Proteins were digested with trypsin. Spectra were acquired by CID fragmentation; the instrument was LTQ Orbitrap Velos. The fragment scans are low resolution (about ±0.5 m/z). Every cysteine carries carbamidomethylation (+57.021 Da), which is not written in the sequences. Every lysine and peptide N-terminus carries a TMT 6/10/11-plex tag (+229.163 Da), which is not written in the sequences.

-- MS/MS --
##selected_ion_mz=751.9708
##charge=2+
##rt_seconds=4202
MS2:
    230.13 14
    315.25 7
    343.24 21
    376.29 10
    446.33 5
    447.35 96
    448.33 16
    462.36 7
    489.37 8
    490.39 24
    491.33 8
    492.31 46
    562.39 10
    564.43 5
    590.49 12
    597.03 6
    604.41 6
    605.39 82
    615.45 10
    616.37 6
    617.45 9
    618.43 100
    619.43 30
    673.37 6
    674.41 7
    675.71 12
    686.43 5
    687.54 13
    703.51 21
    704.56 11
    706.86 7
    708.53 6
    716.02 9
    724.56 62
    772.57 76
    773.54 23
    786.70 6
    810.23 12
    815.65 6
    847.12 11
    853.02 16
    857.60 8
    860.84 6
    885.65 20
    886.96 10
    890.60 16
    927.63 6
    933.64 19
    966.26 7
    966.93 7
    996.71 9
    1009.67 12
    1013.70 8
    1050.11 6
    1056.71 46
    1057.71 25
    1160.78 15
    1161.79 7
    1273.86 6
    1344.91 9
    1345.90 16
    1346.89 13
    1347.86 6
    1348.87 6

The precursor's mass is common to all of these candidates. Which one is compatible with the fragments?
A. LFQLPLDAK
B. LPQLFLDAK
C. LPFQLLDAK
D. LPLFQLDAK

Answer: A
Matched b and y ions stand at 12 for A, 7 for B, 7 for C and 7 for D.

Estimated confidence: firm, 99%
Assigned peaks: a1+ at 315.25; b1+ at 343.24; y1+ at 376.29; y2+ at 447.35; y2+ isotope at 448.33; a2+ at 462.36; b2+ at 490.39; b2+ isotope at 491.33; y3+ at 562.39; a3+ at 590.49; b3+ at 618.43; b3+ isotope at 619.43; a4+ at 703.51; y5+ at 772.57; y5+ isotope at 773.54; y6+ at 885.65; y7-NH3+ at 996.71; y7+ at 1013.70; b7+ at 1056.71; b7+ isotope at 1057.71; y8+ at 1160.78; y8+ isotope at 1161.79